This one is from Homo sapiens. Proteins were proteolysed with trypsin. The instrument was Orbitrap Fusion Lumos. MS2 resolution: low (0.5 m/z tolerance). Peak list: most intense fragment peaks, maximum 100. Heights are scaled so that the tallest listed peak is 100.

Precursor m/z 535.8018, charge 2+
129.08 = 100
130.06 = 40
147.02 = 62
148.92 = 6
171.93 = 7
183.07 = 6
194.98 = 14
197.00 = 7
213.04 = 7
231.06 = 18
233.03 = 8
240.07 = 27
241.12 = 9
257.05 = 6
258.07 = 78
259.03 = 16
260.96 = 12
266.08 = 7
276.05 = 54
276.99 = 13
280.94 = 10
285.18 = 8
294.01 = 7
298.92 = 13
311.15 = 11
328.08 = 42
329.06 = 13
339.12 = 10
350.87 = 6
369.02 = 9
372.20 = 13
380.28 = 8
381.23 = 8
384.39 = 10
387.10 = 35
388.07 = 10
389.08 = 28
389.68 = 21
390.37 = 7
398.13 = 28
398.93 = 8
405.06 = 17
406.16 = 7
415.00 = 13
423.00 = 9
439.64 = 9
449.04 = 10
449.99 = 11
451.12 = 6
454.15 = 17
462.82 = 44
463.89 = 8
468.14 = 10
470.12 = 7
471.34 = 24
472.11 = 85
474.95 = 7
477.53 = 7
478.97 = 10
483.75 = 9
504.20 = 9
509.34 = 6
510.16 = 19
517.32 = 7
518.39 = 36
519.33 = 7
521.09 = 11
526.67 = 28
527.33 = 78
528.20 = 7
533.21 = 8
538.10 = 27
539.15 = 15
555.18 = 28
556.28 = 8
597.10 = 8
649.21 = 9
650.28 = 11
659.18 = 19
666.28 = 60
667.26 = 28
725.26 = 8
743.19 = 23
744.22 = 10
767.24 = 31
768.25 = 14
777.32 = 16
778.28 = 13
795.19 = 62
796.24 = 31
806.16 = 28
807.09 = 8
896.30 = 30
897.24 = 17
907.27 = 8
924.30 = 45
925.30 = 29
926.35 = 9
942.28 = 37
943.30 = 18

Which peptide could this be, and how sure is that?
* NGRPLKEEK (prob. 99%)

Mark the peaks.
mz,ion
129.08,y1-18
147.02,y1
171.93,b2
213.04,b4(2+)
258.07,y2-18 or y4-18(2+)
276.05,y2
311.15,b3-17
328.08,b3
372.20,y6(2+)
387.10,y3-18
405.06,y3
462.82,b8(2+)
526.67,parent-18(2+)
533.21,y4
666.28,b6
667.26,b6 M+1
743.19,y6
744.22,y6 M+1
777.32,b7-18
924.30,b8
925.30,b8 M+1

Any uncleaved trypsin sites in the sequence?
After K6; 1 in total.

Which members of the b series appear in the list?
b2, b3, b4, b6 and b8.